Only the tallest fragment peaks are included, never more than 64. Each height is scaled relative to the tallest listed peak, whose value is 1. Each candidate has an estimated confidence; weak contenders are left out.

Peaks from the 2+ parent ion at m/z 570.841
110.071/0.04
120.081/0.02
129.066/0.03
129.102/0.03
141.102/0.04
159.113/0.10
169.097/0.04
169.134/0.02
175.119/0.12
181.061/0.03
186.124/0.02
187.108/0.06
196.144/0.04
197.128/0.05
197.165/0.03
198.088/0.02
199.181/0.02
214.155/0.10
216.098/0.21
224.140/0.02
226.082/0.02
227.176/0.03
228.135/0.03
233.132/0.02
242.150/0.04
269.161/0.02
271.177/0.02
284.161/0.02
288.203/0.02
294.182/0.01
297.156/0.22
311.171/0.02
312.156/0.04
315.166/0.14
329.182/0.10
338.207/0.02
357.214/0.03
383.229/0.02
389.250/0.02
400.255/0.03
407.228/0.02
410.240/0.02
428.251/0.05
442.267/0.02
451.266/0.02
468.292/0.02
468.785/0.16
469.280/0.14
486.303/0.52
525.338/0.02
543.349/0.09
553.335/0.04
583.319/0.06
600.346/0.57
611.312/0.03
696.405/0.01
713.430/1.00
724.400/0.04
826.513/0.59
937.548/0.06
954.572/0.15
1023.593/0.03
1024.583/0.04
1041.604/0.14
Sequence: VSQLLNPTLR
Reliability: 0.50
Alternatives: VSQILNPTLR (0.50)
I/L variants: identical fragment masses.
Precursor neutral mass: 1139.667 Da
Peak labels for the leading candidate:
y6 713.430
y7 826.513
y5 600.346
y4 486.303
b3-H2O 297.156
int(SQ) 216.098
y8-H2O++ 468.785
y8 954.572
b3 315.166
y4-NH3 469.280
y9 1041.604
y1 175.119
int(QL-CO) 214.155
a2 159.113
int(SQL) 329.182
y5-NH3 583.319
y8-NH3 937.548
b2 187.108
b4 428.251
y9-NH3 1024.583
b2-H2O 169.097
int(QL) 242.150
int(LN) 228.135
a4 400.255
y9-H2O 1023.593
int(LL) 227.176
y6++ 357.214
int(SQLL) 442.267
y3 389.250
int(LL-CO) 199.181
int(SQ-H2O) 198.088
y2-NH3 271.177
y2 288.203
int(SQL-H2O) 311.171
y4-H2O 468.292
b4-H2O 410.240
y6-NH3 696.405

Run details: The protease used was trypsin. Spectra were recorded on Orbitrap Exploris 480 using HCD fragmentation.